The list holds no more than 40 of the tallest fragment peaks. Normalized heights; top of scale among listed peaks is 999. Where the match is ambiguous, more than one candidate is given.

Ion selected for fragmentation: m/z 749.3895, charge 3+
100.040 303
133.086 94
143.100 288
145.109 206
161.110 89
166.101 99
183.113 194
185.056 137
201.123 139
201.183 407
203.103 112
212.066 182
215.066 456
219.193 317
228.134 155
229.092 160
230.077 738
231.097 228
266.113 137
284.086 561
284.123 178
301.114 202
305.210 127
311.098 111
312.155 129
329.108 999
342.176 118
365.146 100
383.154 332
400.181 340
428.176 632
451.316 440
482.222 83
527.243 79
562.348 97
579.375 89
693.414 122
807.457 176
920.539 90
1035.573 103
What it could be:
1) (ac)-GDNVVTELNNLDLNNQK(itraq8) (prob. 99%)
Chemical formula: C87[13C]7H156N27[15N]O35
Calculated mass: 2245.1493 Da
Precursor error: -1.2 ppm
Intensity explained: 65%
Source protein: threonine--tRNA ligase (ThrRS, Q8IGC5)
Peak assignments: [(100.04, "b1"), (183.11, "int. VT-H2O"), (201.12, "int. VT"), (203.10, "int. TE-CO"), (215.07, "b2"), (228.13, "int. LN"), (229.09, "int. NN"), (230.08, "int. DN"), (231.10, "int. TE"), (301.11, "a3"), (305.21, "whole tag"), (311.10, "b3-H2O"), (329.11, "b3"), (342.18, "int. LNN"), (400.18, "a4"), (428.18, "b4"), (451.32, "y1"), (527.24, "b5"), (562.35, "y2-NH3"), (579.38, "y2"), (693.41, "y3"), (807.46, "y4"), (920.54, "y5"), (1035.57, "y6")]

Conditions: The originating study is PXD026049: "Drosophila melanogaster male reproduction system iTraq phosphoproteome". Sample species: Drosophila melanogaster. The sample: material: male reproductive system (testis, accessory gland, ejaculatory duct, ejaculatory bulb); extract: TiO2 phosphopeptide enrichment; mixed conditions: Wolbachia wMel-infected and uninfected males, 3 replicates each. Enzyme: trypsin. Which instrument and fragmentation? Q Exactive HF and HCD.